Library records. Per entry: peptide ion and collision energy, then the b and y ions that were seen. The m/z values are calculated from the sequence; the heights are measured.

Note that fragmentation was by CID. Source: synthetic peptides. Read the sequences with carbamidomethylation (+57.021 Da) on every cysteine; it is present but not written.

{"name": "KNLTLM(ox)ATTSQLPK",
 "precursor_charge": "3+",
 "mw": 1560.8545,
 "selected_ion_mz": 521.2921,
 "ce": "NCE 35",
 "msms": [[659.86, 999, "b(12)++"], [660.37, 999, "y(12)++"], [673.39, 647, "y(6)"], [708.38, 510, "b(13)++"], [445.24, 492, "b(8)++"], [572.34, 462, "y(5)"], [359.20, 406, "b(6)++"], [485.31, 338, "y(4)"], [244.17, 304, "y(2)"], [496.76, 301, "y(9)++"], [495.77, 256, "b(9)++"], [717.39, 217, "y(13)++"], [717.40, 217, "b(6)"], [394.72, 213, "b(7)++"], [357.25, 206, "y(3)"], [603.31, 204, "b(11)++"], [387.72, 198, "y(7)++"], [570.36, 176, "b(5)"], [457.28, 170, "b(4)"], [423.24, 166, "y(8)++"], [603.82, 134, "y(11)++"], [845.47, 125, "y(8)"], [337.20, 112, "y(6)++"], [774.44, 107, "y(7)"], [356.23, 79, "b(3)"], [553.30, 70, "y(10)++"], [539.28, 68, "b(10)++"], [229.14, 59, "b(4)++"], [788.43, 57, "b(7)"], [243.15, 36, "b(2)"], [243.16, 36, "y(4)++"], [889.48, 35, "b(8)"], [179.13, 22, "y(3)++"], [990.53, 7, "b(9)"], [1077.56, 6, "b(10)"], [992.51, 5, "y(9)"]]}

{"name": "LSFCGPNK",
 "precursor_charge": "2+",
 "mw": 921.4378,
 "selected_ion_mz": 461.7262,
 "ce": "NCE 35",
 "msms": [[722.33, 999, "y(6)"], [361.67, 418, "y(6)++"], [809.36, 378, "y(7)"], [575.26, 368, "y(5)"], [415.23, 307, "y(4)"], [201.12, 238, "b(2)"], [508.22, 112, "b(4)"], [405.18, 73, "y(7)++"], [358.21, 55, "y(3)"], [776.34, 47, "b(7)"], [348.19, 22, "b(3)"], [565.24, 18, "b(5)"], [147.11, 17, "y(1)"], [261.16, 10, "y(2)"], [288.13, 5, "y(5)++"], [662.30, 3, "b(6)"], [208.12, 1, "y(4)++"]]}

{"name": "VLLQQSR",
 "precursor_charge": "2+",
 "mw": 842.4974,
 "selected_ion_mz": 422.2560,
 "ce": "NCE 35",
 "msms": [[631.35, 999, "y(5)"], [518.27, 361, "y(4)"], [213.16, 354, "b(2)"], [316.18, 290, "y(5)++"], [390.21, 162, "y(3)"], [372.72, 102, "y(6)++"], [326.24, 97, "b(3)"], [262.15, 71, "y(2)"], [744.44, 46, "y(6)"], [454.30, 41, "b(4)"], [582.36, 35, "b(5)"], [175.12, 12, "y(1)"], [669.39, 9, "b(6)"], [259.64, 5, "y(4)++"]]}

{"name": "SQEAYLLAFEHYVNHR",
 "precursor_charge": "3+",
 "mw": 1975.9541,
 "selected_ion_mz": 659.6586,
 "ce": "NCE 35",
 "msms": [[881.44, 999, "y(14)++"], [816.92, 287, "y(13)++"], [781.40, 250, "y(12)++"], [699.87, 122, "y(11)++"], [643.33, 93, "y(10)++"], [586.78, 81, "y(9)++"], [551.26, 50, "y(8)++"], [216.10, 45, "b(2)"], [345.14, 23, "b(3)"], [416.18, 20, "b(4)"], [776.38, 17, "b(13)++"], [579.24, 15, "b(5)"], [805.41, 13, "b(7)"], [645.31, 11, "b(11)++"], [692.33, 10, "b(6)"], [876.45, 7, "b(8)"], [525.29, 7, "y(4)"], [413.21, 6, "y(6)++"], [426.22, 6, "y(3)"], [477.73, 5, "y(7)++"], [833.40, 5, "b(14)++"], [901.93, 5, "b(15)++"], [825.41, 5, "y(6)"], [688.35, 4, "y(5)"], [945.47, 3, "y(15)++"], [312.18, 2, "y(2)"], [726.84, 2, "b(12)++"], [1172.56, 2, "y(9)"], [1152.56, 2, "b(10)"], [1023.51, 1, "b(9)"], [1101.52, 1, "y(8)"], [263.15, 1, "y(4)++"], [954.45, 1, "y(7)"], [1285.64, 1, "y(10)"]]}

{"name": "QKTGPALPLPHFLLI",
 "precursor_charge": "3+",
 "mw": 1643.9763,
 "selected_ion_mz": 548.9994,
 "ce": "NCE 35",
 "msms": [[475.30, 999, "y(8)++"], [757.45, 621, "b(14)++"], [348.71, 333, "b(7)++"], [949.59, 254, "y(8)"], [696.40, 249, "b(7)"], [700.91, 160, "b(13)++"], [505.34, 158, "y(4)"], [739.45, 98, "y(6)"], [453.77, 85, "b(9)++"], [758.97, 71, "y(14)++"], [245.19, 41, "y(2)"], [583.32, 29, "b(6)"], [642.40, 28, "y(5)"], [397.23, 23, "b(8)++"], [512.28, 23, "b(5)"], [852.53, 22, "y(7)"], [567.36, 12, "y(10)++"], [644.36, 12, "b(12)++"], [644.39, 12, "y(12)++"], [502.30, 10, "b(10)++"], [694.92, 10, "y(13)++"], [292.16, 9, "b(6)++"], [570.83, 8, "b(11)++"], [370.23, 7, "y(6)++"], [415.23, 5, "b(4)"], [358.21, 5, "b(3)"], [358.27, 5, "y(3)"], [906.54, 4, "b(9)"], [257.16, 3, "b(2)"], [793.46, 3, "b(8)"], [1062.67, 1, "y(9)"], [208.12, 1, "b(4)++"], [1003.59, 1, "b(10)"]]}

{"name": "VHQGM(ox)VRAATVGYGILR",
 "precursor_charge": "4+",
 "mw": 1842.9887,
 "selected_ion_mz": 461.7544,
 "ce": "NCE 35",
 "msms": [[612.32, 999, "b(12)++"], [583.81, 310, "b(11)++"], [481.91, 200, "b(14)+++"], [288.20, 189, "y(2)"], [311.19, 165, "y(5)++"], [722.36, 165, "b(14)++"], [693.85, 145, "b(13)++"], [339.70, 140, "y(6)++"], [408.55, 139, "b(12)+++"], [401.29, 112, "y(3)"], [458.31, 109, "y(4)"], [534.27, 104, "b(10)++"], [621.37, 70, "y(5)"], [519.60, 70, "b(15)+++"], [678.39, 58, "y(6)"], [229.66, 55, "y(4)++"], [175.12, 53, "y(1)"], [356.52, 41, "b(10)+++"], [389.54, 38, "b(11)+++"], [569.25, 31, "b(5)"], [557.30, 30, "b(16)+++"], [510.80, 23, "y(10)++"], [448.23, 20, "b(8)++"], [483.75, 18, "b(9)++"], [201.15, 18, "y(3)++"], [183.10, 15, "b(3)++"], [588.85, 13, "y(11)++"], [237.13, 10, "b(2)"], [392.90, 9, "y(11)+++"], [412.71, 8, "b(7)++"], [778.90, 6, "b(15)++"], [474.93, 5, "y(13)+++"], [475.28, 5, "y(9)++"], [422.21, 5, "b(4)"], [638.38, 5, "y(12)++"], [365.19, 5, "b(3)"], [285.13, 4, "b(5)++"], [299.16, 3, "b(8)+++"], [740.41, 3, "y(14)++"], [777.46, 3, "y(7)"], [824.42, 2, "b(7)"], [668.32, 2, "b(6)"], [804.44, 2, "y(15)++"], [872.97, 1, "y(16)++"]]}

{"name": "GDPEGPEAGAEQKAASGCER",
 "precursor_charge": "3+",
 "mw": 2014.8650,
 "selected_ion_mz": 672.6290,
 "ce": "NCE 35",
 "msms": [[809.37, 999, "y(16)++"], [780.86, 632, "y(15)++"], [922.42, 367, "y(18)++"], [873.89, 188, "y(17)++"], [810.33, 172, "b(9)"], [632.29, 153, "y(12)++"], [456.17, 152, "b(5)"], [399.15, 91, "b(4)"], [704.82, 88, "b(15)++"], [608.25, 74, "y(5)"], [753.30, 51, "b(8)"], [503.74, 51, "y(9)++"], [679.28, 43, "y(6)"], [521.21, 38, "y(4)"], [750.32, 38, "y(7)"], [748.34, 33, "b(16)++"], [568.26, 24, "y(10)++"], [603.78, 24, "y(11)++"], [633.78, 19, "b(13)++"], [732.33, 18, "y(14)++"], [682.27, 13, "b(7)"], [439.71, 13, "y(8)++"], [881.36, 13, "b(10)"], [1010.41, 12, "b(11)"], [270.11, 11, "b(3)"], [464.19, 10, "y(3)"], [1138.46, 9, "b(12)"], [921.38, 7, "b(19)++"], [878.41, 6, "y(8)"], [1135.52, 4, "y(10)"], [553.23, 4, "b(6)"], [304.16, 2, "y(2)"], [1006.47, 2, "y(9)"], [776.85, 2, "b(17)++"], [667.81, 1, "y(13)++"], [375.66, 1, "y(7)++"], [340.15, 1, "y(6)++"]]}

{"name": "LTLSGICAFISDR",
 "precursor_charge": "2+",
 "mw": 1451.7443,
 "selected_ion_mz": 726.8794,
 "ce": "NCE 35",
 "msms": [[708.37, 999, "y(6)"], [619.81, 842, "y(11)++"], [1038.50, 695, "y(9)"], [868.40, 630, "y(7)"], [670.34, 574, "y(12)++"], [1125.54, 342, "y(10)"], [519.76, 203, "y(9)++"], [981.48, 201, "y(8)"], [963.50, 199, "b(9)"], [637.33, 191, "y(5)"], [377.18, 186, "y(3)"], [415.26, 148, "b(4)"], [563.27, 147, "y(10)++"], [490.26, 126, "y(4)"], [585.36, 86, "b(6)"], [1076.58, 76, "b(10)"], [1238.62, 75, "y(11)"], [472.28, 57, "b(5)"], [745.39, 46, "b(7)"], [816.43, 46, "b(8)"], [1278.64, 44, "b(12)"], [491.24, 43, "y(8)++"], [290.15, 27, "y(2)"], [1163.61, 23, "b(11)"], [328.22, 20, "b(3)"], [215.14, 12, "b(2)"], [1339.67, 6, "y(12)"], [434.70, 2, "y(7)++"]]}

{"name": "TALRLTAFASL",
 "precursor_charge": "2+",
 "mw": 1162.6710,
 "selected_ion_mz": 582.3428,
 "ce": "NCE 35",
 "msms": [[516.80, 999, "b(10)++"], [508.28, 766, "y(5)"], [945.55, 697, "b(9)"], [874.51, 537, "b(8)"], [727.45, 425, "b(7)"], [219.13, 360, "y(2)"], [656.41, 266, "b(6)"], [473.28, 257, "b(9)++"], [437.24, 241, "y(4)"], [290.17, 153, "y(3)"], [555.36, 106, "b(5)"], [1032.58, 70, "b(10)"], [991.59, 56, "y(9)"], [442.28, 54, "b(4)"], [609.32, 44, "y(6)"], [878.51, 40, "y(8)"], [173.09, 39, "b(2)"], [496.30, 38, "y(9)++"], [722.41, 31, "y(7)"], [286.18, 9, "b(3)"], [531.82, 7, "y(10)++"], [439.76, 3, "y(8)++"], [364.23, 1, "b(7)++"], [278.18, 1, "b(5)++"]]}

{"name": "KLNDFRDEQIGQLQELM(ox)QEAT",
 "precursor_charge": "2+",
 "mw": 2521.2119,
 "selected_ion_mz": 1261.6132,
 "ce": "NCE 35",
 "msms": [[1202.08, 999, "b(20)++"], [889.45, 743, "b(7)"], [1166.57, 662, "b(19)++"], [1146.55, 514, "b(9)"], [1018.50, 452, "b(8)"], [1444.72, 420, "b(12)"], [471.26, 413, "b(4)"], [1557.80, 410, "b(13)"], [1685.86, 315, "b(14)"], [1814.90, 229, "b(15)"], [964.50, 220, "b(16)++"], [1316.66, 203, "b(11)"], [1927.99, 180, "b(16)"], [965.42, 135, "y(8)"], [1102.04, 131, "b(18)++"], [1633.77, 123, "y(14)"], [1078.51, 120, "y(9)"], [774.43, 112, "b(6)"], [1038.01, 90, "b(17)++"], [1376.67, 85, "y(12)"], [1197.57, 73, "y(20)++"], [595.24, 65, "y(5)"], [1504.73, 64, "y(13)"], [708.32, 53, "y(6)"], [1141.02, 45, "y(19)++"], [1206.57, 45, "y(10)"], [1904.90, 35, "y(16)"], [843.43, 34, "b(14)++"], [779.40, 32, "b(13)++"], [837.37, 30, "y(7)"], [630.32, 28, "b(10)++"], [1263.59, 26, "y(11)"], [1026.49, 26, "y(17)++"], [618.32, 25, "b(5)"], [448.20, 19, "y(4)"], [952.95, 14, "y(16)++"], [1748.80, 13, "y(15)"], [1084.00, 11, "y(18)++"], [658.83, 7, "b(11)++"], [1259.64, 6, "b(10)"], [356.23, 5, "b(3)"]]}

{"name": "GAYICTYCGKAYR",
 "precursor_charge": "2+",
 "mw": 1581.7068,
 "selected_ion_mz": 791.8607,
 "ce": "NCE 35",
 "msms": [[763.35, 999, "y(12)++"], [1178.51, 145, "y(9)"], [754.37, 95, "y(6)"], [1018.48, 76, "y(8)"], [917.43, 71, "y(7)"], [646.30, 70, "y(10)++"], [565.24, 58, "b(5)"], [405.21, 52, "b(4)"], [338.18, 39, "y(2)"], [589.76, 38, "y(9)++"], [537.31, 34, "y(4)"], [1291.59, 32, "y(10)"], [594.34, 29, "y(5)"], [409.22, 28, "y(3)"], [292.13, 27, "b(3)"], [1245.54, 24, "b(11)"], [459.22, 24, "y(7)++"], [829.35, 23, "b(7)"], [1408.60, 21, "b(12)"], [1046.41, 18, "b(9)"], [989.39, 16, "b(8)"], [1174.50, 12, "b(10)"], [666.29, 9, "b(6)"], [623.27, 3, "b(11)++"]]}

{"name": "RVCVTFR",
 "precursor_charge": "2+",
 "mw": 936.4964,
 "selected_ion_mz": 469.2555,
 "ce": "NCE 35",
 "msms": [[763.39, 999, "b(6)"], [781.40, 753, "y(6)"], [616.32, 719, "b(5)"], [175.12, 546, "y(1)"], [682.33, 492, "y(5)"], [515.28, 323, "b(4)"], [522.30, 174, "y(4)"], [416.21, 106, "b(3)"], [322.19, 106, "y(2)"], [308.67, 64, "b(5)++"], [256.18, 32, "b(2)"], [391.20, 27, "y(6)++"], [382.20, 19, "b(6)++"], [258.14, 2, "b(4)++"]]}

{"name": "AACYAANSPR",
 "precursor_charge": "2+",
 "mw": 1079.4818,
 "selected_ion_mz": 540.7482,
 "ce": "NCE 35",
 "msms": [[469.71, 999, "y(8)++"], [778.38, 427, "y(7)"], [615.32, 404, "y(6)"], [359.20, 275, "y(3)"], [303.11, 255, "b(3)"], [272.17, 239, "y(2)"], [473.25, 239, "y(4)"], [608.25, 181, "b(6)"], [466.18, 152, "b(4)"], [722.29, 130, "b(7)"], [809.32, 119, "b(8)"], [938.41, 55, "y(8)"], [505.23, 42, "y(9)++"], [175.12, 21, "y(1)"], [906.38, 6, "b(9)"], [544.28, 5, "y(5)"], [308.16, 2, "y(6)++"], [1009.45, 1, "y(9)"], [143.08, 1, "b(2)"]]}

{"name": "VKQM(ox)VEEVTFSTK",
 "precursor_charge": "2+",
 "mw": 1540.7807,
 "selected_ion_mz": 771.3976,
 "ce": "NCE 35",
 "msms": [[721.86, 999, "y(12)++"], [940.46, 997, "y(8)"], [1314.62, 759, "y(11)"], [583.31, 626, "y(5)"], [1039.53, 586, "y(9)"], [1186.57, 552, "y(10)"], [811.42, 470, "y(7)"], [682.38, 399, "y(6)"], [657.82, 289, "y(11)++"], [731.38, 288, "b(6)"], [959.49, 274, "b(8)"], [482.26, 258, "y(4)"], [356.23, 239, "b(3)"], [335.19, 213, "y(3)"], [1207.60, 206, "b(10)"], [602.33, 176, "b(5)"], [1060.53, 146, "b(9)"], [860.42, 124, "b(7)"], [503.26, 115, "b(4)"], [228.17, 103, "b(2)"], [1294.63, 97, "b(11)"], [248.16, 75, "y(2)"], [1395.68, 58, "b(12)"], [520.27, 34, "y(9)++"], [698.34, 32, "b(12)++"], [604.30, 32, "b(10)++"], [593.79, 29, "y(10)++"], [480.25, 13, "b(8)++"], [366.19, 7, "b(6)++"], [406.21, 4, "y(7)++"], [1442.72, 2, "y(12)"]]}